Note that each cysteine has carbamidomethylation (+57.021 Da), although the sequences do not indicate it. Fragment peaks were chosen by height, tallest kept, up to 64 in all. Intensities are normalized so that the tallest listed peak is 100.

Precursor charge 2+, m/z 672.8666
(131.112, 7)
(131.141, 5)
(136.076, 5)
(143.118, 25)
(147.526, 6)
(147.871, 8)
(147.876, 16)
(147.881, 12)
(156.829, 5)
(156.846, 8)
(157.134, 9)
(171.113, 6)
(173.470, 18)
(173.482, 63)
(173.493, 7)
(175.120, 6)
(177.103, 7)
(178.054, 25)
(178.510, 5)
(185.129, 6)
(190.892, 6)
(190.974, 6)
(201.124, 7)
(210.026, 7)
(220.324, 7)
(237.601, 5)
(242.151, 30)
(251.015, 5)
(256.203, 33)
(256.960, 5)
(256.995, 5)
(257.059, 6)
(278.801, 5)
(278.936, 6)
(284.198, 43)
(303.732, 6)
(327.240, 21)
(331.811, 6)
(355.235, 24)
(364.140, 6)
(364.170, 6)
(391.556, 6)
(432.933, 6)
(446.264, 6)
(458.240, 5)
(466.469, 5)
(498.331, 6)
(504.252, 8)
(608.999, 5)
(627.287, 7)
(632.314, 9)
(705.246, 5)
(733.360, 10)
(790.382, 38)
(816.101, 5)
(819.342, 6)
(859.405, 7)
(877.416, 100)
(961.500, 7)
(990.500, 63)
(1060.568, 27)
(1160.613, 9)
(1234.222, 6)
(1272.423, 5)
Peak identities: y1 +R (175.120); y5 (504.252); y7 +GA (632.314); y8 +T (733.360); y9 +G (790.382); y10 +S (877.416); y11 +L (990.500); y13 +GL (1160.613); b2 +AI (185.129); b3 +G (242.151); b4 +L (355.235); y10-H2O (859.405); a2 (157.134); a4 (327.240); internal-IGL (284.198)
Proposed peptides:
* AIGLLSGTGAANSGR (prob. 99%)
Mods: none
Calculated monoisotopic mass: 1343.7157 Da
Intensity explained: 45%
Cleavages seen: 9 of 14
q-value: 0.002
Source protein: Aldehyde:ferredoxin oxidoreductase, tungsten-containing (aor, Q72CV4)
Position in protein: 55-69
Observed mass: 1343.719 Da
Termini: one end was not made by the enzyme

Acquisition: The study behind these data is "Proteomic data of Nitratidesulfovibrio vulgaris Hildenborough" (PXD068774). The origin of the sample is Nitratidesulfovibrio vulgaris str. Hildenborough. Recorded for this sample: strain: Hildenborough DSM 644; material: whole cell pellet; treatment: no sulfamethoxazole; dose: 0 µM; medium: hydrogen, acetate, sulfate; time: day 31, late stationary phase; extract: tryptic digest of crude extract. Digestion enzyme: trypsin. Which instrument and fragmentation? Orbitrap Fusion and HCD.